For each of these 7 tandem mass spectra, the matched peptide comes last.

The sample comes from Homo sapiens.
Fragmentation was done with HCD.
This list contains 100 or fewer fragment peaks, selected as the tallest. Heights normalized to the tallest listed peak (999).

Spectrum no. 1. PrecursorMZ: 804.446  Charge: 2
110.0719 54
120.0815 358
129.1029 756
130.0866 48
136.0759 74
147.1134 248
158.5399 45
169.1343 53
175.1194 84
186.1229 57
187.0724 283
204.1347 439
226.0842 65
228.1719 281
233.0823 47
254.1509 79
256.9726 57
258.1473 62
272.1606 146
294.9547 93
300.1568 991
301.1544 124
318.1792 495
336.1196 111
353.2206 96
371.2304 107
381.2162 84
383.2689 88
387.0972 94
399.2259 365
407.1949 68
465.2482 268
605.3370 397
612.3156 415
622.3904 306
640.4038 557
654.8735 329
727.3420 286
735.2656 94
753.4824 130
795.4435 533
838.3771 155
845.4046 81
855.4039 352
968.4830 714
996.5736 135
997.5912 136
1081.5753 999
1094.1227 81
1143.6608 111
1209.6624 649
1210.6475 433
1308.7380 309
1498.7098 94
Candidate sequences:
  (+43.01)-KVQKLLQDFFNGK (fairly confident, 85%)
Ion assignments: {"immonium F": 120.0815, "y1-18": 129.1029, "y1-17": 130.0866, "y1": 147.1134, "y2-18": 186.1229, "y2": 204.1347, "b2-17": 254.1509, "y3-17": 301.1544, "y3": 318.1792, "y4": 465.2482, "y10(2+)": 605.3370, "y5": 612.3156, "b5": 640.4038, "y6": 727.3420, "parent-18(2+)": 795.4435, "y7-17": 838.3771, "y7": 855.4039, "y8": 968.4830, "b8": 996.5736, "y9": 1081.5753, "b9": 1143.6608, "y10": 1209.6624}

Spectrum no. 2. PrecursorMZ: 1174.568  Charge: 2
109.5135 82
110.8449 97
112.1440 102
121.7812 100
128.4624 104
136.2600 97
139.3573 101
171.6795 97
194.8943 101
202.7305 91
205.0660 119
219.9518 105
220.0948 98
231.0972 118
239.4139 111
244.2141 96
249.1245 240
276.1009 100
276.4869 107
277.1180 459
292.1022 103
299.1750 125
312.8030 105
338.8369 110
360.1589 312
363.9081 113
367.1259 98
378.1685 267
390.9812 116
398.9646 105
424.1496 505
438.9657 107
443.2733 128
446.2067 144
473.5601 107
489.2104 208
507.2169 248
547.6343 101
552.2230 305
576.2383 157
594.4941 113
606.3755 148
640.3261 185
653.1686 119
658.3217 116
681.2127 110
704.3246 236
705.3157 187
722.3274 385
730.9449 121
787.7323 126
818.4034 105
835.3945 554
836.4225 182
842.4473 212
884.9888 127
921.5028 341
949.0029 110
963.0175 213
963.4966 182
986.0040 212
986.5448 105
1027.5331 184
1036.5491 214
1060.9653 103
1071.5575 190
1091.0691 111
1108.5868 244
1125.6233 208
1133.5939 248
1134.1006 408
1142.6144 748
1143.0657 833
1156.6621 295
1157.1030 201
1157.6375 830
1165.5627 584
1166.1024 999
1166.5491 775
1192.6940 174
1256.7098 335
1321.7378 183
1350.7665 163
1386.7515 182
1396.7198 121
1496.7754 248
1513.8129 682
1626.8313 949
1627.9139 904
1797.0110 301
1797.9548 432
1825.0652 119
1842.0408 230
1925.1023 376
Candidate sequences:
  EFTESQLQEGKHVIGLQM(+15.99)GSN (fairly confident, 90%)
Ion assignments: {"y2": 220.0948, "a2": 249.1245, "b2": 277.1180, "internal-GLQ": 299.1750, "b3-18": 360.1589, "b3": 378.1685, "y4": 424.1496, "b4-18": 489.2104, "b4": 507.2169, "y5": 552.2230, "b5-18": 576.2383, "y7-64": 658.3217, "y7-18": 704.3246, "y7": 722.3274, "b7": 835.3945, "b17(2+)": 963.0175, "y18(2+)": 986.0040, "b18-18(2+)": 1027.5331, "y10": 1071.5575, "parent-18(2+)": 1165.5627, "b14": 1626.8313}

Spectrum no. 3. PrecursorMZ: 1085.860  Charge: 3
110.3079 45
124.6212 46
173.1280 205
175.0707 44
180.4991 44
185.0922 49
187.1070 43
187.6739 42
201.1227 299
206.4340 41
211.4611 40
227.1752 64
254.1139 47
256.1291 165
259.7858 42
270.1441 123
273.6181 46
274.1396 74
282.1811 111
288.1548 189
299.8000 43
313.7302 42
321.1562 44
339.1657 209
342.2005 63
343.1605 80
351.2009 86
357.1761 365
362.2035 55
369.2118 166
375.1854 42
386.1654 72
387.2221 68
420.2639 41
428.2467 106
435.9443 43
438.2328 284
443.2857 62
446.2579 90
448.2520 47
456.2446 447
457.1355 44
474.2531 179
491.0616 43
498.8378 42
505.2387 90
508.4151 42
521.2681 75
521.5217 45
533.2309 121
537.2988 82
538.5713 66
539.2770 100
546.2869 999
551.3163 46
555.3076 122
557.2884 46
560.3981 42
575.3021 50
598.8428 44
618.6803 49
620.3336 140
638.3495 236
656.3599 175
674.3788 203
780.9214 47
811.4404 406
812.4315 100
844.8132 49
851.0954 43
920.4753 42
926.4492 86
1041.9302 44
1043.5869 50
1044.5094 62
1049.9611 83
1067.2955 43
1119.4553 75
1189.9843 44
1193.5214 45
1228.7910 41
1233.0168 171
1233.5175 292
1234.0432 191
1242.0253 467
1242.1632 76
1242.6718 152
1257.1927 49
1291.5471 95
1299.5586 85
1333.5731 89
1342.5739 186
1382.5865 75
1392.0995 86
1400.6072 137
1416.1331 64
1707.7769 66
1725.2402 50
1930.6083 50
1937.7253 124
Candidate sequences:
  SLSSVVTVPSSNFGTQTYTC(+57.02)NVDHKPSNTK (fairly confident, 90%)
Ion assignments: {"a2": 173.1280, "b2": 201.1227, "internal-SSV-18": 256.1291, "b3-18": 270.1441, "internal-SSV": 274.1396, "b3": 288.1548, "b4-18": 357.1761, "y3": 362.2035, "b4": 375.1854, "internal-PSSN": 386.1654, "internal-LSSV": 387.2221, "a5": 446.2579, "b5-18": 456.2446, "b5": 474.2531, "internal-PSSNF": 533.2309, "y5": 546.2869, "b6-18": 555.3076, "b7-18": 656.3599, "b7": 674.3788, "y7": 811.4404, "y21(2+)": 1193.5214}

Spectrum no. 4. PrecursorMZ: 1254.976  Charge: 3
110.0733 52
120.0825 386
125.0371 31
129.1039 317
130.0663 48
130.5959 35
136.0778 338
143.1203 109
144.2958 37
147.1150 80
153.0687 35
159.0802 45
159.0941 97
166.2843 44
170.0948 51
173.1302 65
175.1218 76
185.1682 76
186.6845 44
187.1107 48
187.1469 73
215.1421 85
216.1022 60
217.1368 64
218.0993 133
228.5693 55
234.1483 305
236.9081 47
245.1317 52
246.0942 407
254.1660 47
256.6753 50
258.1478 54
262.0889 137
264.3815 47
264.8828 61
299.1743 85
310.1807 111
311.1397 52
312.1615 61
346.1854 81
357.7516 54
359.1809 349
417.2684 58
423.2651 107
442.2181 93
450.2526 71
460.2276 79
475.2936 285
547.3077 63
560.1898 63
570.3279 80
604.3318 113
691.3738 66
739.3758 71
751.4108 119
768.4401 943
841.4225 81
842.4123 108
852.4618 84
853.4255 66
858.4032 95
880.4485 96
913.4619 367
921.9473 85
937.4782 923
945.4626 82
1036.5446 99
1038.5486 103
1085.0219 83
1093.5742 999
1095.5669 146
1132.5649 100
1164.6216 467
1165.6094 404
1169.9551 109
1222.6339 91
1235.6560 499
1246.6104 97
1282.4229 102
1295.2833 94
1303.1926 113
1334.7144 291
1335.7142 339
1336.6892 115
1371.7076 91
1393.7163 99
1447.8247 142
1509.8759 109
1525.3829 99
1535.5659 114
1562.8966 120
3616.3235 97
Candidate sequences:
  GHRDFIKNMITGTSQADC(+57.02)AVLIVAAGVGEFEAGISK (fairly confident, 90%)
Ion assignments: {"immonium H": 110.0733, "immonium F": 120.0825, "y1-18": 129.1039, "y1": 147.1150, "y2": 234.1483, "internal-GIS": 258.1478, "internal-VAAG": 299.1743, "internal-MIT": 346.1854, "internal-NMI": 359.1809, "internal-NMIT": 460.2276, "y5": 475.2936, "y6": 604.3318, "y7": 751.4108, "y8": 880.4485, "y9": 937.4782, "y10": 1036.5446, "y11": 1093.5742, "y13": 1235.6560, "y14": 1334.7144, "y14 13C": 1335.7142}

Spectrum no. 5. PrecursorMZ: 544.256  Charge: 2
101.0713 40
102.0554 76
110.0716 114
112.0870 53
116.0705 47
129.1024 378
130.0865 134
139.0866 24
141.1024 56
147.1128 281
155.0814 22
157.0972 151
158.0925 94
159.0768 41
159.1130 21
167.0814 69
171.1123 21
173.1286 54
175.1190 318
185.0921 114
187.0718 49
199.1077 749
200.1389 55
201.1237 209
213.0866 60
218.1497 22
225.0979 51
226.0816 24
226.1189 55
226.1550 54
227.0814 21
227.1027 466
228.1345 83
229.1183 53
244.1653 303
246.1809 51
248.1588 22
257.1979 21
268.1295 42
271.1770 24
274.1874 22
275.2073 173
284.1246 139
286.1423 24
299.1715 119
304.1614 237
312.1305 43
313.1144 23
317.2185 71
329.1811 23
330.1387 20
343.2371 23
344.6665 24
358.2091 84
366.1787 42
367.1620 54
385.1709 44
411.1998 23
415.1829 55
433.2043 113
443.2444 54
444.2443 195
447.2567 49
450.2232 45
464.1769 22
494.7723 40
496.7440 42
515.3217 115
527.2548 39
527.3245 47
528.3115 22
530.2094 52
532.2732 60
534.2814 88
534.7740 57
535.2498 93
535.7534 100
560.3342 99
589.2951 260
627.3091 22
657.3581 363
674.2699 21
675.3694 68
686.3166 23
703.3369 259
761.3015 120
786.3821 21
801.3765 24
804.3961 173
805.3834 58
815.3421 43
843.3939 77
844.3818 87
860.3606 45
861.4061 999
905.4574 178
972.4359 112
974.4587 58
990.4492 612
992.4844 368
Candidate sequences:
  PEGTNGVEER (confident, 99%)
Ion assignments: {"immonium E": 102.0554, "immonium R-17": 112.0870, "internal-GV-28": 129.1024, "internal-GV": 157.0972, "y1-17": 158.0925, "internal-GT": 159.0768, "y1": 175.1190, "internal-EG": 187.0718, "a2": 199.1077, "internal-VE-28": 201.1237, "b2": 227.1027, "internal-VE": 229.1183, "b3": 284.1246, "y5-18(2+)": 286.1423, "y2": 304.1614, "internal-GTNG": 330.1387, "b4-18": 367.1620, "b4": 385.1709, "internal-GVEE": 415.1829, "y3": 433.2043, "y4": 532.2732, "parent-18(2+)": 535.2498, "parent-18(2+) 13C": 535.7534, "y5": 589.2951, "y6-17": 686.3166, "y6": 703.3369, "y7-18": 786.3821, "y8-18": 843.3939, "y8-17": 844.3818, "y8": 861.4061, "y9-18": 972.4359, "y9": 990.4492}

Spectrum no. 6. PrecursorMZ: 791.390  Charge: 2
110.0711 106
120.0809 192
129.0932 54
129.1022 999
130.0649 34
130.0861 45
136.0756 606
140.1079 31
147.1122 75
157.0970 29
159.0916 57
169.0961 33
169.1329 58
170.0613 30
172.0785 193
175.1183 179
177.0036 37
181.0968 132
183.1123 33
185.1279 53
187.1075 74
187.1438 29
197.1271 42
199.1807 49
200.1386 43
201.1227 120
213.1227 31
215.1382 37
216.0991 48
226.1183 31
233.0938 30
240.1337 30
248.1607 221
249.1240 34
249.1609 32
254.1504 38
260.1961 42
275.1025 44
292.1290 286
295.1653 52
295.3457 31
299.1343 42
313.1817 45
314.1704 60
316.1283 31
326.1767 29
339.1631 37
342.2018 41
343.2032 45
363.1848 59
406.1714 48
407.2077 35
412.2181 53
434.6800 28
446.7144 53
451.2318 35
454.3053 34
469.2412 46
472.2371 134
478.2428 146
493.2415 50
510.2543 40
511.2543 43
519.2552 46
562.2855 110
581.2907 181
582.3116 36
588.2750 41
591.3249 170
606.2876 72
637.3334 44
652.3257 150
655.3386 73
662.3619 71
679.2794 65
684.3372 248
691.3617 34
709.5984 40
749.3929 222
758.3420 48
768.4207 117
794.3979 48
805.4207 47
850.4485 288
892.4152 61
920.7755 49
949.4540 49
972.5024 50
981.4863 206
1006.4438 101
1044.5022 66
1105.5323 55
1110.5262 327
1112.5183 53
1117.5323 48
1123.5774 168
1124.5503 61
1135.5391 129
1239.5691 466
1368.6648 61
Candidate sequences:
  DVKEEMTSALATMR (fairly confident, 90%)
Ion assignments: {"y1": 175.1183, "a2": 187.1075, "b3-17": 326.1767, "b3": 343.2032, "y3": 407.2077, "b4": 472.2371, "y4": 478.2428, "b11(2+)": 588.2750, "y5": 591.3249, "y6": 662.3619, "y12(2+)": 684.3372, "y7": 749.3929, "y8": 850.4485, "y9": 981.4863, "y10": 1110.5262, "y11": 1239.5691}

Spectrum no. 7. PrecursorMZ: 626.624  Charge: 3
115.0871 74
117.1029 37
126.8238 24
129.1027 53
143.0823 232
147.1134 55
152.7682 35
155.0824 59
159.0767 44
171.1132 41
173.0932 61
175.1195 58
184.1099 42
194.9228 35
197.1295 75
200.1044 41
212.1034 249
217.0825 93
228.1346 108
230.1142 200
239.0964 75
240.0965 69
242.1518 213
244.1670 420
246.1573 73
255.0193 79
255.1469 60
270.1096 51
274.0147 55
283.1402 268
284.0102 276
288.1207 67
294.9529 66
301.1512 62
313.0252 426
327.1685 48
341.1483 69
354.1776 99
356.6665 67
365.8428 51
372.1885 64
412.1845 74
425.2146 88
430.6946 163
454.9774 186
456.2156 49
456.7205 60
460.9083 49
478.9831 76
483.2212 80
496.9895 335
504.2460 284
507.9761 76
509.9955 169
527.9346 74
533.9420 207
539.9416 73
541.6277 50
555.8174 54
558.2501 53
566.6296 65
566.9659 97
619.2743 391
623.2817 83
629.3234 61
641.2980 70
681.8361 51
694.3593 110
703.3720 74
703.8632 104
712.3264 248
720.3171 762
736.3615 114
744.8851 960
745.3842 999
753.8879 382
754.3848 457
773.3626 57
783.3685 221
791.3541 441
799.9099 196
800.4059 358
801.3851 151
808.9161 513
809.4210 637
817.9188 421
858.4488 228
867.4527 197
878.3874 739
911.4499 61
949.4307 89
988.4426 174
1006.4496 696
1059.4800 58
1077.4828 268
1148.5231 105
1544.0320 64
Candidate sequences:
  GATAAASEAAAGASATDEEAR (confident, 99%)
Ion assignments: {"y1": 175.1195, "internal-AAG": 200.1044, "b3-18": 212.1034, "b3": 230.1142, "y2": 246.1573, "internal-ASE-18": 270.1096, "b4-18": 283.1402, "internal-ASE": 288.1207, "b4": 301.1512, "b5-18": 354.1776, "b5": 372.1885, "b6-18": 425.2146, "y8-18(2+)": 430.6946, "y4": 504.2460, "y5": 619.2743, "b8-18": 641.2980, "b9-18": 712.3264, "y6": 720.3171, "b10-18": 783.3685, "y7": 791.3541, "y8": 878.3874, "y9": 949.4307, "y10-18": 988.4426, "y10": 1006.4496, "y11-18": 1059.4800, "y11": 1077.4828, "y12": 1148.5231}